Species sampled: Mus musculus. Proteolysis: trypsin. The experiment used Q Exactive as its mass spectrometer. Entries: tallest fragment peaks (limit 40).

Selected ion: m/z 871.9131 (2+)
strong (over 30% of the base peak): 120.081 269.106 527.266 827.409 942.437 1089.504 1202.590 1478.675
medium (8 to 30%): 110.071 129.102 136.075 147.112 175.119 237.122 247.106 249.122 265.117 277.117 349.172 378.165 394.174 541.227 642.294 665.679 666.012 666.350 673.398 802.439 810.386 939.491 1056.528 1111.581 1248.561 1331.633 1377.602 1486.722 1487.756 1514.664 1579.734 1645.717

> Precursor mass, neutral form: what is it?
M = (m/z − 1.00728) × 2 = 1741.812 Da.

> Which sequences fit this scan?
YTFEIFDGKDSHQR (0.99)

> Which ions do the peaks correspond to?
1089.504,y9
827.409,y7
527.266,y4
942.437,y8
1202.590,y10
120.081,imm(F)
394.174,b3-H2O
277.117,FE internal
541.227,b4
110.071,imm(H)
136.075,imm(Y)
247.106,b2-H2O
265.117,b2
1331.633,y11
237.122,a2
642.294,y5
1579.734,y13
378.165,TFE internal
175.119,y1
249.122,TF internal
810.386,y7-NH3